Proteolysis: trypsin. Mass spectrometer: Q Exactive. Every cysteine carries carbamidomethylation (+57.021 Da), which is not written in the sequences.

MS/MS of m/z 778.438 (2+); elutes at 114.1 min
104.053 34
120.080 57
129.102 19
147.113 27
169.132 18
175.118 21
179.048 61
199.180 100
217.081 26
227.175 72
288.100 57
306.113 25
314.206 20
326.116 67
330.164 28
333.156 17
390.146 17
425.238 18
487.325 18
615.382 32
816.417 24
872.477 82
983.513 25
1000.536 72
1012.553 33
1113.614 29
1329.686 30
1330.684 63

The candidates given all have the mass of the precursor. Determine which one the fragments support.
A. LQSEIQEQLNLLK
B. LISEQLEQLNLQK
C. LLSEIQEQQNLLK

The answer is C, LLSEIQEQQNLLK.

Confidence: near certain
Peaks accounted for:
- 199.18: a2
- 872.48: y7
- 1000.54: y8
- 227.18: b2
- 615.38: y5
- 1329.69: y11
- 1113.61: y9
- 330.16: int. LSE
- 147.11: y1
- 217.08: int. SE
- 983.51: y8-NH3
- 314.21: b3
- 129.10: y1-H2O
- 487.33: y4
- 425.24: b4-H2O